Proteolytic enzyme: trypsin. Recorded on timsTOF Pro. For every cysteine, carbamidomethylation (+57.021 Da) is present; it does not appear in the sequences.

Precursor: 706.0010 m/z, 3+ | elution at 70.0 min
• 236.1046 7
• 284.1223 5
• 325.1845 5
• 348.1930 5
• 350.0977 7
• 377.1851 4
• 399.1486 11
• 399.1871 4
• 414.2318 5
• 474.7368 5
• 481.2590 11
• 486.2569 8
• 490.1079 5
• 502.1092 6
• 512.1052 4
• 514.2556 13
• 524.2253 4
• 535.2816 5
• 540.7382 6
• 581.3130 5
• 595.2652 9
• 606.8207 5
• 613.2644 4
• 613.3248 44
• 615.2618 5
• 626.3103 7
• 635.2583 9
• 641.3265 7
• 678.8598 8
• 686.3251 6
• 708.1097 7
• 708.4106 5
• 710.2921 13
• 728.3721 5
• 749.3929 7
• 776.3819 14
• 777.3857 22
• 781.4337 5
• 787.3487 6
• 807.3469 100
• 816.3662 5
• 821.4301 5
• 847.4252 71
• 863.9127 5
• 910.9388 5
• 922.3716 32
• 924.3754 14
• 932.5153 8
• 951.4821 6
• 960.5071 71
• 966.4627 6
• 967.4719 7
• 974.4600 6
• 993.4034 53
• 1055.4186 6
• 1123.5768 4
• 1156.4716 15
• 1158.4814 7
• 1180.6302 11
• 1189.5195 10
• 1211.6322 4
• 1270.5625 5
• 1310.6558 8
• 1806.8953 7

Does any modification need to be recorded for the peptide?
None to report.

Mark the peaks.
284.1223 internal-ADP | 399.1486 internal-ADPD | 514.2556 b4 | 524.2253 y4 | 595.2652 y5 | 613.3248 b5 | 710.2921 y6 | 776.3819 b6 | 807.3469 y7 | 847.4252 b7 | 922.3716 y8 | 932.5153 a8 | 960.5071 b8 | 993.4034 y9 | 1123.5768 b9 | 1156.4716 y10

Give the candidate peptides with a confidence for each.
1) RLDEVYALYADPDADFDK: high